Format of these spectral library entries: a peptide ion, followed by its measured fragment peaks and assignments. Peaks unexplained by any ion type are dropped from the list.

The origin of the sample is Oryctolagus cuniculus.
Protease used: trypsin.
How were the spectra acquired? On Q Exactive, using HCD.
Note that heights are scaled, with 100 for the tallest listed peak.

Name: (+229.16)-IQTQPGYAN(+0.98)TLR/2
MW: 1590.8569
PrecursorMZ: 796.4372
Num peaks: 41
101.07 5 imm. Q
112.09 4 imm. R-NH3
136.08 8 imm. Y
155.08 4 int(PG)
158.09 8 y_1-NH3+
175.12 44 y_1+
187.14 8 int(TL-CO)
215.14 6 int(TL)
217.08 2 int(N(+0.98)T)
230.11 3 int(QT)
230.17 67 intact tag
271.18 6 y_2-NH3+
288.20 4 y_2+
315.26 21 a_1+
318.14 6 int(PGY)
343.25 30 b_1+
371.24 3 y_3-H2O+
372.22 4 y_3-NH3+
389.18 4 int(PGYA)
389.25 100 y_3+
443.32 5 a_2+
471.31 23 b_2+
486.27 3 y_4-H2O+
487.25 5 y_4-NH3+
504.21 7 int(PGYAN(+0.98))
504.28 17 y_4+
544.37 6 a_3+
572.36 13 b_3+
672.42 8 a_4+
682.41 3 b_4-H2O+
700.42 24 b_4+
854.49 6 b_6+
875.42 4 y_8-NH3+
892.45 15 y_8+
989.56 2 a_7+
1003.48 2 y_9-NH3+
1017.55 5 b_7+
1121.55 4 y_10+
1203.62 7 b_9+
1232.59 3 y_11-NH3+
1249.62 5 y_11+
Match probability: 99%

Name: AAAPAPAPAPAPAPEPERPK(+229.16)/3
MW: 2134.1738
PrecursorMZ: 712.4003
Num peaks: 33
115.09 13 a_2+
141.10 70 int(AP-CO)
143.08 14 b_2+
169.10 100 int(AP)
214.12 6 b_3+
227.10 2 int(PE)
230.17 5 intact tag
240.13 28 int(AAP)
266.15 26 int(PAP)
283.18 4 a_4+
311.17 8 b_4+
337.19 34 int(APAP)
419.75 3 y_5-NH3++
428.27 11 y_5++
473.33 7 y_2+
505.28 2 int(PAPAPA)
541.31 17 y_7++
563.28 3 int(PAPAPE)
576.83 6 y_8++
625.36 46 y_9++
629.43 3 y_3+
660.88 7 y_10++
709.40 30 y_11++
744.92 11 y_12++
793.45 10 y_13++
828.96 2 y_14++
838.50 2 y_5-NH3+
855.53 9 y_5+
1081.62 13 y_7+
1152.66 3 y_8+
1249.71 17 y_9+
1320.74 4 y_10+
1417.79 8 y_11+
Match probability: 99%